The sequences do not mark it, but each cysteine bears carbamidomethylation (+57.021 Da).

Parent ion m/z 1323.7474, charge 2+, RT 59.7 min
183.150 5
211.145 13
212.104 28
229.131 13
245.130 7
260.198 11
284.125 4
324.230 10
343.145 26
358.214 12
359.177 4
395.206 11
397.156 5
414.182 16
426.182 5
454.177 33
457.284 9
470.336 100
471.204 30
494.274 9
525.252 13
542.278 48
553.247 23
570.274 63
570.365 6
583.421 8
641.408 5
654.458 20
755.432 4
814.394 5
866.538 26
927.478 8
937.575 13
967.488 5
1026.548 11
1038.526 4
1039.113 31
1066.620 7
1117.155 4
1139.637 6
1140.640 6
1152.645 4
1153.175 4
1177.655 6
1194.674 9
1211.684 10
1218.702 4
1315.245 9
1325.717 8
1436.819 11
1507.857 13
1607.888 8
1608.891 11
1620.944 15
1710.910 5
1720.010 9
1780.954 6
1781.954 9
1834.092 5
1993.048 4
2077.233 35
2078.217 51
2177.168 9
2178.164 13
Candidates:
1. PNMAGVPFLVLANKQEAPDALPLLK (high, 98%)
PTMs: none
Elemental formula: C122H200N30O33S
Calculated monoisotopic mass: 2645.4615 Da
Cleavages seen: 18 of 24
Organism: Homo sapiens
Observed mass: 2645.480 Da
Order not fixed by the main ion series: P1-N2, P7-F8, N13-K14, P18-D19, P22-L23, L24-K25
Identified fragments: y2 at 260.20; y4 at 470.34; y5 at 583.42; y6 at 654.46; y8 at 866.54; y9 at 937.58; y10 at 1066.62; y11 at 1194.67; y13 at 1436.82; y14 at 1507.86; y15 at 1620.94; y16 at 1720.01; y19 at 2077.23; y19++ at 1039.11; y21++ at 1117.16; b2 at 212.10; b3 at 343.15; b4 at 414.18; b5 at 471.20; b6 at 570.27; b8 at 814.39; b9 at 927.48; b10 at 1026.55; b11 at 1139.64; b17 at 1780.95; b19 at 1993.05; b21 at 2177.17; y11-NH3 at 1177.66; b4-NH3 at 397.16; b5-NH3 at 454.18; b6-NH3 at 553.25; a6 at 542.28; int LP-CO at 183.15; int LP at 211.15; int PF at 245.13; int APD at 284.13; int LPL at 324.23; int PFL at 358.21; int MAGV at 359.18; int VPFL at 457.28; int PFLVL at 570.37; int PFLVLA at 641.41; b11 isotope at 1140.64; b17 isotope at 1781.95; b21 isotope at 2178.16

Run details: The sample was taken from Homo sapiens. Method used for fragmentation: HCD.